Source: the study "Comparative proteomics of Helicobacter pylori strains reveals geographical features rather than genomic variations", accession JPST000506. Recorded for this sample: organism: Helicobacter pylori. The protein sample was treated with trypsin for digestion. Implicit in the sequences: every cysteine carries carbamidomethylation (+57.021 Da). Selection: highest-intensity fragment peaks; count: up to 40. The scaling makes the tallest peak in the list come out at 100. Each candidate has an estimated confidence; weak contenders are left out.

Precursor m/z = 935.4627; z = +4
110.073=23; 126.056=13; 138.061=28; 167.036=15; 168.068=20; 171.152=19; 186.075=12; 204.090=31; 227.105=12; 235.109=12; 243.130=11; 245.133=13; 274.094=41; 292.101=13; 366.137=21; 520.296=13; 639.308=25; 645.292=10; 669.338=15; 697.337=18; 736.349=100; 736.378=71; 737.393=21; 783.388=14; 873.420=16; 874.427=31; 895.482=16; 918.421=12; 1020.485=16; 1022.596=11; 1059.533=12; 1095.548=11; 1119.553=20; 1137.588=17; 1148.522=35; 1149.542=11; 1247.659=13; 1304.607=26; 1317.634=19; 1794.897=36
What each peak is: 639.31 y5+, 736.35 y6+, 873.42 y7+, 1020.49 y8+, 1794.90 y15+, 895.48 b9+, 1137.59 b11+, 171.15 a2+, 110.07 immonium H
Putative IDs:
  VVGFGANHLIEAIELEDHPFFVGVQFHPEFTSR (60%)